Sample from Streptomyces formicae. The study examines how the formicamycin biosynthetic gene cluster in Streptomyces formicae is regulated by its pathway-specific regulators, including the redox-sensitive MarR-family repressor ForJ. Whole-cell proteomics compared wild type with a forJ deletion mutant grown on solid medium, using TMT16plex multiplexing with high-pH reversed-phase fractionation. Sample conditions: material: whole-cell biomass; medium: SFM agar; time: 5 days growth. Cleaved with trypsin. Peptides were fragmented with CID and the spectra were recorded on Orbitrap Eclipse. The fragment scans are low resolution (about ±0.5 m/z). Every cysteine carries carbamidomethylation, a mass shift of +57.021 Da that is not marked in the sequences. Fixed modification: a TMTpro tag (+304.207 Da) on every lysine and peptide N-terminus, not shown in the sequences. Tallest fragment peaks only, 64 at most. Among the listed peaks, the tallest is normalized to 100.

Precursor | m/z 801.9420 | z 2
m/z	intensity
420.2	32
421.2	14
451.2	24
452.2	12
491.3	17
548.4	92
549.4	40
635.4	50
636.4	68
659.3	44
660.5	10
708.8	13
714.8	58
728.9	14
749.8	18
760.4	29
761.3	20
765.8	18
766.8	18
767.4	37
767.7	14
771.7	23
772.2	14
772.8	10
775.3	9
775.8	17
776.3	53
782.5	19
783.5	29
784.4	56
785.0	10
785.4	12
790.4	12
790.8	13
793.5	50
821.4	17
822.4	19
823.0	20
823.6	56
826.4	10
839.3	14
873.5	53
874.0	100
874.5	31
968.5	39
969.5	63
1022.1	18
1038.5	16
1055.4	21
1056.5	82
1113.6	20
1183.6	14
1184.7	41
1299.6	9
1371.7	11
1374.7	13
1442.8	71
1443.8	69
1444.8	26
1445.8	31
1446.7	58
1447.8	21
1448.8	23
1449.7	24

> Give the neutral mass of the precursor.
Taking the proton mass 1.00728 off the m/z and then multiplying by 2 gives 1601.869 Da.

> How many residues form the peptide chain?
9 residues in total.

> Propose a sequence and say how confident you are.
DAGSWFSPK, high, 99%

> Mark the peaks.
{"420.2": "b1", "451.2": "y1", "491.3": "b2", "548.4": "y2", "549.4": "y2 iso1", "635.4": "y3 or b4", "782.5": "y4", "821.4": "b5", "968.5": "y5", "1038.5": "y6-17", "1055.4": "b7 or y6", "1183.6": "y8"}

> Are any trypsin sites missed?
It has none.